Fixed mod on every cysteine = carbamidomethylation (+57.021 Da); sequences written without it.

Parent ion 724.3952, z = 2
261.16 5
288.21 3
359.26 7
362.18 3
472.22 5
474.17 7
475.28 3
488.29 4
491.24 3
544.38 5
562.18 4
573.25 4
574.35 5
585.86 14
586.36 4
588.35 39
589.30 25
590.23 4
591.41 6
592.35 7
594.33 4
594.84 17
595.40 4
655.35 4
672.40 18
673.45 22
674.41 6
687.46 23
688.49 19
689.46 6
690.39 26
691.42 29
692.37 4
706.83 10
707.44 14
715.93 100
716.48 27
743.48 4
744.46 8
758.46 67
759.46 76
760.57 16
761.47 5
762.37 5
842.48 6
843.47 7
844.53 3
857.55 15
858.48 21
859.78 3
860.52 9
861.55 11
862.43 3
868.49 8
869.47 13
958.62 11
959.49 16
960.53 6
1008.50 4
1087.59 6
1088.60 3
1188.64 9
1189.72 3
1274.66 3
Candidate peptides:
- LFTQTVAVNDALR	99%
Modifications: none | Formula: C64H106N18O20 | Monoisotopic mass: 1446.7831 Da | Mass error: -5.0 ppm | Cleavages seen: 10 of 12 | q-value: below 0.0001 | From protein: ATP synthase subunit 5, mitochondrial (AB1Y20_004323, A0AB34IYH1) | Residues: 69-81 | Protein's organism: Prymnesium parvum
Fragment annotation: b2 = 261.16, y2 = 288.21, y3 = 359.26, b3 = 362.18, b4-H2O = 472.22, y4 = 474.17, b5-H2O = 573.25, b5-NH3 = 574.35, y5 = 588.35, b5 = 591.41, y11²⁺ = 594.33, b6-H2O = 672.40, b6-NH3 = 673.45, b6-NH3 iso1 = 674.41, y6 = 687.46, b6 = 690.39, b7-H2O = 743.48, b7-NH3 = 744.46, y7 = 758.46, b7 = 761.47, b8-H2O = 842.48, b8-NH3 = 843.47, b8-NH3 iso1 = 844.53, y8 = 857.55, b8 = 860.52, y9 = 958.62

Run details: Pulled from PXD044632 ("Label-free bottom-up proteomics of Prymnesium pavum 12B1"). Derived from Prymnesium parvum. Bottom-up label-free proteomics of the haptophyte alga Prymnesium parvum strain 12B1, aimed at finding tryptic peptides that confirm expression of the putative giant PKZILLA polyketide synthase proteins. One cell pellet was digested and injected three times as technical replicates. Sample conditions: strain: 12B1; material: lyophilized cell pellet; extract: tryptic peptides (urea/SDS lysate). Cleavage enzyme: trypsin. Recorded with CID fragmentation (instrument: Orbitrap Fusion). MS2 resolution: low (0.5 m/z tolerance).